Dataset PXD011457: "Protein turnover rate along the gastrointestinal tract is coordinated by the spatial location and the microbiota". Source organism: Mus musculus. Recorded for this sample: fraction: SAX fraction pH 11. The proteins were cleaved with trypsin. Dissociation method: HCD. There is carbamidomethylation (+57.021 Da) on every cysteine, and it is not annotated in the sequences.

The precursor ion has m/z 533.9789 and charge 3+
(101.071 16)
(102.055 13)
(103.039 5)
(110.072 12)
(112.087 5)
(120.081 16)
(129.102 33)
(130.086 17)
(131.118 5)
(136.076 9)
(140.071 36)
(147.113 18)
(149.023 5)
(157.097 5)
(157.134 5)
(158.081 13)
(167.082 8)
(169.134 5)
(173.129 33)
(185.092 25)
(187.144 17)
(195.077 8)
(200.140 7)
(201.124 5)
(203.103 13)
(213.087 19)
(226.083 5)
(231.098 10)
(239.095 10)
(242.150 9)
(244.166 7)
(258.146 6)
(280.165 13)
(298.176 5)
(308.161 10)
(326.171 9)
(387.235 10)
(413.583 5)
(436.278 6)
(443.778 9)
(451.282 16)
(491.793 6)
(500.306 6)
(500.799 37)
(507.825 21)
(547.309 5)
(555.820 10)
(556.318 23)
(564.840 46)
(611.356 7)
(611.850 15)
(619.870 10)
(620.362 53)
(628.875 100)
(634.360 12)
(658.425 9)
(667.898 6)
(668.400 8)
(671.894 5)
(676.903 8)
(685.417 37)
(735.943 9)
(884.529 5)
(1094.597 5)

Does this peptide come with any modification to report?
The answer is no.

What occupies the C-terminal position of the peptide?
Lysine, written K.

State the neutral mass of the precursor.
From (m/z − 1.00728) × 3 we get 1598.915 Da.

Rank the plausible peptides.
1) ETIQNLSRIIREK (prob. 99%)

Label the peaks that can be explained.
101.071,Q immonium
102.055,a1+
112.087,R-NH3 immonium
129.102,y1-H2O+
130.086,y1-NH3+
147.113,y1+
173.129,internal LS-CO
201.124,internal LS
203.103,a2+
213.087,b2-H2O+
231.098,b2+
242.150,internal IQ
258.146,y2-H2O+
326.171,b3-H2O+
451.282,y7++
507.825,y8++
619.870,y10-H2O++
620.362,y10-NH3++
628.875,y10++
658.425,y5+
676.903,y11-NH3++
685.417,y11++
735.943,y12++
884.529,y7-NH3+